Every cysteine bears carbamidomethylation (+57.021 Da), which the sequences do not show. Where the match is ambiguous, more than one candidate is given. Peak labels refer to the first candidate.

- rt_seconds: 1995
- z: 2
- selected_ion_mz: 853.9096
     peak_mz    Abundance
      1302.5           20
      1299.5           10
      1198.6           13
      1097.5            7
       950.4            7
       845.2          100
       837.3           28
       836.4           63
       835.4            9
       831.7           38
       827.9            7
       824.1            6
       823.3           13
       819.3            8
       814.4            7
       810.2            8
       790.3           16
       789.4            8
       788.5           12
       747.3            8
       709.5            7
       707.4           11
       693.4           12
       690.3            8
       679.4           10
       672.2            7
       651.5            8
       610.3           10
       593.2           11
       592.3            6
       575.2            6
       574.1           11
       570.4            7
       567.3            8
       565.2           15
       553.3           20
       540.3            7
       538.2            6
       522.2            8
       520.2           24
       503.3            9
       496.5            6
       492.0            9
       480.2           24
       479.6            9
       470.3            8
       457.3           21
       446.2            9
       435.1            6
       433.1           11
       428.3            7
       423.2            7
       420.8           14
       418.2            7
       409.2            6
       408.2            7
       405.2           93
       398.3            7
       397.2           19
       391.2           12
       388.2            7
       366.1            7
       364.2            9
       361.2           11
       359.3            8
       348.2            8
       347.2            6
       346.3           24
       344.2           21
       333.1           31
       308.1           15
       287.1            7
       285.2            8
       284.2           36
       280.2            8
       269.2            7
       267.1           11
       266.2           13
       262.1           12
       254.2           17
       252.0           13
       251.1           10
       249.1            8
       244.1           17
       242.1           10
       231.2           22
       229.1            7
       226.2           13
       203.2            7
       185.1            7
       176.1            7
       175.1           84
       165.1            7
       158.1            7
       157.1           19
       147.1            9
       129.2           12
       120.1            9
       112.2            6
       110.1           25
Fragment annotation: 110.1 imm. H | 120.1 imm. F | 129.2 a1 | 157.1 y1-H2O | 175.1 y1 | 254.2 b2-NH3 | 287.1 y2-NH3 | 388.2 y3-NH3 | 391.2 b3-NH3 | 405.2 y3 | 408.2 b3 | 503.3 y4-NH3 | 520.2 y4 | 592.3 b5-H2O | 593.2 b5-NH3 | 610.3 b5 | 845.2 prec-H2O++ | 950.4 y8 | 1097.5 y9 | 1198.6 y10 | 1299.5 y11 | 1302.5 b11
Best match: RNHTTFTVTEDTER
Est. probability: 99%
Other candidates: n/a
PTMs: none
Precursor mass error: +1.6 ppm
Explained intensity: 35%
From protein: Uncharacterized protein (SPN3US_0119, G5DEL2)
Protein's organism: Salmonella phage
Neutral mass: 1705.805 Da
Order not fixed by the main ion series: R1-H3, T7-E10, T12-E13

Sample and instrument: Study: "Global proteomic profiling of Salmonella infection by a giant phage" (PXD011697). The material is from Salmonella phage SPN3US. Conditions of this sample: material: cells; medium: M9CA medium with glucose. Digested with trypsin. Acquired on Orbitrap Fusion Lumos. Fragment masses are of low resolution, good to about 0.5 m/z.